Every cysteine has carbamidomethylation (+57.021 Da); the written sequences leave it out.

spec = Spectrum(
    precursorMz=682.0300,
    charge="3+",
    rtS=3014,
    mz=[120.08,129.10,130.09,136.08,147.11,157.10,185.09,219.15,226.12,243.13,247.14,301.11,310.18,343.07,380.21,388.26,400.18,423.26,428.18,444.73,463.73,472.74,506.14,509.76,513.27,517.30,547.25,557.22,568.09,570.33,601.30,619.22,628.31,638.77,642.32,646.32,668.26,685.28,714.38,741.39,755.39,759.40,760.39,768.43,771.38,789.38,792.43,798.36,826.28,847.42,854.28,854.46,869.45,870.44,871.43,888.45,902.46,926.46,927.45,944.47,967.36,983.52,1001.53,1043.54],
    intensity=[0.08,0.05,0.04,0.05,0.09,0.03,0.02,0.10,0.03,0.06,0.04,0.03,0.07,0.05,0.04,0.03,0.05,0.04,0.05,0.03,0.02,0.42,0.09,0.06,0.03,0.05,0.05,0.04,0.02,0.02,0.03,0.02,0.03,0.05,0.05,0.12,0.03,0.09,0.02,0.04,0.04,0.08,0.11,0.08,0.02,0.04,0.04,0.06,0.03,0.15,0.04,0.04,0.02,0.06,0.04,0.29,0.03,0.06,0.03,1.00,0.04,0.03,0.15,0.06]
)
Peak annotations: 120.08: imm(F), 129.10: y1-H2O, 130.09: y1-NH3, 147.11: y1, 157.10: VG internal, 185.09: PS internal, 219.15: a2, 243.13: LE internal, 247.14: b2, 301.11: GDQ internal, 388.26: y3, 400.18: VGDQ internal, 428.18: PSNE internal, 463.73: y8-H2O(2+), 472.74: y8(2+), 513.27: y9-H2O(2+), 517.30: y4, 547.25: b5, 557.22: PSNEE internal, 628.31: b6-H2O, 646.32: b6, 685.28: PSNEEQ internal, 741.39: b7-H2O, 759.40: b7, 760.39: y6, 847.42: y7, 870.44: b8-H2O, 871.43: b8-NH3, 888.45: b8, 926.46: y8-H2O, 927.45: y8-NH3, 944.47: y8, 983.52: b9-H2O, 1001.53: b9, 1043.54: y9
Peptide call: FVGDQVLEIVPSNEEQIK
Match probability: 99%
Mods: none
Formula: C91H146N22O31
Error: +7.7 ppm
Intensity explained: 76%
Protein match: Carboxypeptidase A2 (CPA2, P48052)
Observed mass: 2043.068 Da

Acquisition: The sample analysed here came from Homo sapiens. Dissociation method: HCD.